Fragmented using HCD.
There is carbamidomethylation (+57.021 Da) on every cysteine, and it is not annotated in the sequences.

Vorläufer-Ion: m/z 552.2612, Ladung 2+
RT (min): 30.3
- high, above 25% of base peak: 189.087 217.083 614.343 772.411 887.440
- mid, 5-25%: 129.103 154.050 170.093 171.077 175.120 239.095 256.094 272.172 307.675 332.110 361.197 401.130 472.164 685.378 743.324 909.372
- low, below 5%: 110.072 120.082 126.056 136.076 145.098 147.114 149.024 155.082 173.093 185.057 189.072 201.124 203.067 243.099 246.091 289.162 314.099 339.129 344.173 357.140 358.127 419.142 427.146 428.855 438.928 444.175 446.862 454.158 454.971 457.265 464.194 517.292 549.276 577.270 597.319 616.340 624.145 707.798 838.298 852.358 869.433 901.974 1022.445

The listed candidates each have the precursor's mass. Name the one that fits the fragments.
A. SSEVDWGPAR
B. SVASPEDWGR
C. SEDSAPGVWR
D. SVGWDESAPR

Answer: C
Count the b and y ions that match: 1 for A, 1 for B, 12 for C and 2 for D.

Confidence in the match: 99%
Fragment ions: int(PG) at 155.08 | y1 at 175.12 | int(DS-H2O) at 185.06 | a2 at 189.09 | int(DS) at 203.07 | b2 at 217.08 | y5++ at 307.68 | b3-H2O at 314.10 | b3 at 332.11 | y2-NH3 at 344.17 | y2 at 361.20 | b4-H2O at 401.13 | b4 at 419.14 | b5-H2O at 472.16 | y4 at 517.29 | y5-NH3 at 597.32 | y5 at 614.34 | y6 at 685.38 | b8 at 743.32 | y7 at 772.41 | y8-H2O at 869.43 | y8 at 887.44